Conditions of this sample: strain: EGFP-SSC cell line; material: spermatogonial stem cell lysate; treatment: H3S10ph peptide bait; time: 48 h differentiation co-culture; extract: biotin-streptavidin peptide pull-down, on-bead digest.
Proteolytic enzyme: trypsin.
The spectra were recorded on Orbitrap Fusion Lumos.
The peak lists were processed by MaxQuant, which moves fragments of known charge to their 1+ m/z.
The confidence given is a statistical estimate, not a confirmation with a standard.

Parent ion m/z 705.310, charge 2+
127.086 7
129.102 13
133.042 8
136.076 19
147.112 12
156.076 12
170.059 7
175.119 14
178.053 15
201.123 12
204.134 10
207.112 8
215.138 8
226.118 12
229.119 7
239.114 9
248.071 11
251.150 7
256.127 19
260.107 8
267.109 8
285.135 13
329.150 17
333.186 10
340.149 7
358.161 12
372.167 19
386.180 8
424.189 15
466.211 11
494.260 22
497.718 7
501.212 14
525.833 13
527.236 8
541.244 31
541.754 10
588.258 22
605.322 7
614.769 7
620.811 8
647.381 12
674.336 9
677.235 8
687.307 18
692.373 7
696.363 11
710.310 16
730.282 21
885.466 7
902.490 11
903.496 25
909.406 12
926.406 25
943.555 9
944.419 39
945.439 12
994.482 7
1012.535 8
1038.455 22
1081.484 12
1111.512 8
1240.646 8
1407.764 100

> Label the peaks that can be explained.
329.15 (y2 +FY), 466.21 (y3 +H), 909.41 (y7), 1038.46 (y8 +E), 588.26 (y9++ +H), 372.17 (b3 +YAH), 501.21 (b4 +E), 730.28 (b6 +ND), 944.42 (b8 +IT), 1081.48 (b9 +H), 541.24 (b9++), 614.77 (b10++ +F), 926.41 (b8-H2O), 207.11 (a2), 136.08 (imm Y)

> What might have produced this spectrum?
YAHENDITHFY
ID confidence: 0.99

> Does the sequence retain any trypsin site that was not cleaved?
None were missed.